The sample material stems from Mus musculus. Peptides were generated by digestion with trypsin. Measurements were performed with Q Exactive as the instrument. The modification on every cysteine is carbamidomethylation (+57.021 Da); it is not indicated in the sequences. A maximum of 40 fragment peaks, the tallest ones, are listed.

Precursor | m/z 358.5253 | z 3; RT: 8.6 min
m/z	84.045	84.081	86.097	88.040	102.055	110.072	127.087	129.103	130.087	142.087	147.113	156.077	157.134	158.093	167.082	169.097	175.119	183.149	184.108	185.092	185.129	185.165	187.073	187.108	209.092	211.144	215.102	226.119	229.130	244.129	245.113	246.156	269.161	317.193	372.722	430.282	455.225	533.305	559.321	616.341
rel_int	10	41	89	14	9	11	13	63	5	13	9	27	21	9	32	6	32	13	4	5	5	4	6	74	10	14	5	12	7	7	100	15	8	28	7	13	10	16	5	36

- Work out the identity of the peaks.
  y1 = 175.119, y2 = 246.156, y3 = 317.193, y4 = 430.282, y5 = 559.321, y6 = 616.341, y7^2 = 372.722, b2 = 215.102, y1-NH3 = 158.093, y2-NH3 = 229.130, a1 = 88.040, a2 = 187.108, LA-CO internal = 157.134, LA internal = 185.129, GE internal = 187.073, DK internal = 244.129, imm E-H2O = 84.045, imm K-NH3 = 84.081, imm L/I = 86.097, imm E = 102.055

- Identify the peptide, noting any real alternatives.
  * DVDKGELAAR 99%

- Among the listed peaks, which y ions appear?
  y1, y2, y3, y4, y5, y6 and y7.

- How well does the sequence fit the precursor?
  The calculated m/z is 358.5244, so the error is +2.6 ppm.

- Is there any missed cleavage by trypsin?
  1 altogether: after K4.

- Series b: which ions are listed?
  b2.